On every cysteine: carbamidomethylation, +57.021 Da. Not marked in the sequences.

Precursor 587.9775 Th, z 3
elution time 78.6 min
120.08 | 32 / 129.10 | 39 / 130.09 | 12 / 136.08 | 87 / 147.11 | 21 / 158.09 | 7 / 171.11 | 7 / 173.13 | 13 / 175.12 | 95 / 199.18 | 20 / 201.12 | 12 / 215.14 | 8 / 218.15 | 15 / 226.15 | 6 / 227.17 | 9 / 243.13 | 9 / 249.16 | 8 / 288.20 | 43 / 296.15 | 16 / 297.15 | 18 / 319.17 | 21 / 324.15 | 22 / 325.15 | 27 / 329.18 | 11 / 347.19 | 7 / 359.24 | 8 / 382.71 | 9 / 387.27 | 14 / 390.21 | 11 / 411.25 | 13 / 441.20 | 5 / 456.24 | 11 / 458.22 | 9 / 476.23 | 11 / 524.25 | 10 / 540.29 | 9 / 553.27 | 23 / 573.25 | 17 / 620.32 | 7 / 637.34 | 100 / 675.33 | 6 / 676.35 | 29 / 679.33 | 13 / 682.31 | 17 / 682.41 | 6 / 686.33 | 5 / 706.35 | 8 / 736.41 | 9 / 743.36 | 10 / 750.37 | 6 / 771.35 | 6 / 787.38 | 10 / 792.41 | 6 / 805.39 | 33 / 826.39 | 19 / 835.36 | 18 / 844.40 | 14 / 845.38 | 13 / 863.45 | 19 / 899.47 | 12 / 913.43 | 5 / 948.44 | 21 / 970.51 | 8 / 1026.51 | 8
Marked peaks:
m/z 136.08: imm(Y)
m/z 158.09: y1-NH3
m/z 175.12: y1
m/z 319.17: y5++
m/z 411.25: y3
m/z 540.29: y4
m/z 620.32: y5-NH3
m/z 637.34: y5
m/z 679.33: b5
m/z 736.41: y6
m/z 792.41: b6
m/z 863.45: b7
m/z 899.47: y7
m/z 970.51: y8
m/z 1026.51: b8
Peptide: LWHNQIAYVPEHVR (confidence 99%)
Modifications: none
Elemental formula: C82H120N24O20
Share of listed intensity explained: 37%
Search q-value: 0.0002
Precursor neutral mass: 1760.911 Da
Another precursor seems to contribute: KVDDDLGTIESLEEAK (3+, m/z 587.96): y1 147.11, y2 218.15, y3 347.19, b4 458.22, y4 476.23, b5 573.25, y6 676.35, b6 686.33, b7 743.36, y7 805.39, b8 844.40

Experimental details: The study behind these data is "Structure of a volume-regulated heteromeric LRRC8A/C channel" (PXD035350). Species in the dataset: Homo sapiens and Mus musculus. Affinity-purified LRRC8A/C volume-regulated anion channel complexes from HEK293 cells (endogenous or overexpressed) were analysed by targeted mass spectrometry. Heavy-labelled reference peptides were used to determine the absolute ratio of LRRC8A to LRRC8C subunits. Proteolysis was carried out with trypsin. The mass spectrometer used for acquisition was Orbitrap Exploris 480.